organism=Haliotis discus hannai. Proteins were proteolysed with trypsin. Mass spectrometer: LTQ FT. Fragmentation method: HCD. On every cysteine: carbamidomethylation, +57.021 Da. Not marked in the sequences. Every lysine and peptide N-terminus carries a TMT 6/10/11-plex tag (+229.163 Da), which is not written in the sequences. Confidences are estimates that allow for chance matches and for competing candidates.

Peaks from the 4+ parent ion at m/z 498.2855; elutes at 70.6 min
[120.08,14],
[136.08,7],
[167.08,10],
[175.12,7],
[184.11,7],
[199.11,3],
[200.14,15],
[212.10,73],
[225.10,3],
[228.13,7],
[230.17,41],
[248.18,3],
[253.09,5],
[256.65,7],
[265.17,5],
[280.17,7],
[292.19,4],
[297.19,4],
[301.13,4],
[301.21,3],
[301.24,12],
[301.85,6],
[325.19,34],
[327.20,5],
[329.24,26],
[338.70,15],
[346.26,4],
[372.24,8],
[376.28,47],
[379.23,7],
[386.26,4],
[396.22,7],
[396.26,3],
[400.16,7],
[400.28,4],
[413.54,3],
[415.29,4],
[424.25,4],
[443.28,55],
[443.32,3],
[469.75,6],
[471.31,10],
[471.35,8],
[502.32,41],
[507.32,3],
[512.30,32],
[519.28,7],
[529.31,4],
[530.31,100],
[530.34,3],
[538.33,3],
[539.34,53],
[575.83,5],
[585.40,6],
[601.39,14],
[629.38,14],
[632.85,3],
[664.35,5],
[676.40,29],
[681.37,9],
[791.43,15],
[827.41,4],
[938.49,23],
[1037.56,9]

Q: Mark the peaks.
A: 376.28 y1+ +K, 539.34 y2+ +Y, 676.40 y3+ +H, 338.70 y3++, 791.43 y4+ +D, 396.22 y4++, 938.49 y5+ +F, 469.75 y5++, 1037.56 y6+ +V, 519.28 y6++, 575.83 y7++ +I, 632.85 y8++ +N, 681.37 y9++ +P, 329.24 b1+ +V, 443.28 b2+ +N, 530.31 b3+ +S, 629.38 b4+ +V, 512.30 b3-H2O+, 301.24 a1+, 415.29 a2+, 502.32 a3+, 601.39 a4+, 184.11 PN-CO internal, 200.14 NI-CO internal, 212.10 PN internal, 225.10 DH-CO internal, 228.13 NI internal, 253.09 DH internal, 301.13 HY internal, 325.19 PNI internal, 327.20 NIV internal, 400.16 FDH internal, 424.25 VPNI internal, 120.08 immonium F, 136.08 immonium Y, 230.17 whole tag

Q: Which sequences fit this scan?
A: VNSVPNIVFDHYK
Probability: 0.99
Other possibilities: none in contention

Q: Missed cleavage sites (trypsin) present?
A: Zero missed sites.